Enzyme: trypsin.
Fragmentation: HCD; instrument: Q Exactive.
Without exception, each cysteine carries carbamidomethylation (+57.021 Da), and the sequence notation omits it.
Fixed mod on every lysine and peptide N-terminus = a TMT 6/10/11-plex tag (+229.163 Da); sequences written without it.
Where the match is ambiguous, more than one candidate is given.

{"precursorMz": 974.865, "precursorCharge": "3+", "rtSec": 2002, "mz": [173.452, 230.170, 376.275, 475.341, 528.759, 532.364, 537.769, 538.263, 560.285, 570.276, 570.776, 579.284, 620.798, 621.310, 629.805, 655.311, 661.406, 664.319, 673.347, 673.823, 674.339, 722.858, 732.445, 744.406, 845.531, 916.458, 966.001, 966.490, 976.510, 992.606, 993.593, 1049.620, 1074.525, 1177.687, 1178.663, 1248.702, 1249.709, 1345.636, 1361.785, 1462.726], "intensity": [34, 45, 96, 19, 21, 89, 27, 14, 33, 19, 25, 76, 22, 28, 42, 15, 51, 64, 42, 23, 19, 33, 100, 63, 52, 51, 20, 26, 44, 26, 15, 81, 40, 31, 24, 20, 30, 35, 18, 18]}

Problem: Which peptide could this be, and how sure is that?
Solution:
1) TNDLAGDGTTTSVVLAQGFIAEGVK (confident, 99%)

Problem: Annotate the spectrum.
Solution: 230.170 = whole tag, 376.275 = y1, 475.341 = y2, 532.364 = y3, 560.285 = b3, 661.406 = y4, 732.445 = y5, 744.406 = b5, 845.531 = y6, 916.458 = b7, 992.606 = y7, 1049.620 = y8, 1074.525 = b9, 1177.687 = y9, 1248.702 = y10, 1249.709 = y10 iso1, 1345.636 = b12-18, 1361.785 = y11, 1462.726 = b13

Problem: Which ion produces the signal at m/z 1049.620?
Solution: Ion: y8. m/z: 1049.620. Corresponds to the last 8 residues (GFIAEGVK), charge 1+.

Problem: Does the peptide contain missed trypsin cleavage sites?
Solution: Count: 0.

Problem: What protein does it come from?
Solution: Chaperonin 60 subunit beta 1, chloroplastic (CPN60B1, P21240), residues 136 to 160; number of other genes with the same peptide: 3.

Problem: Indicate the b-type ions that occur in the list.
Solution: b3, b5, b7, b9 and b13.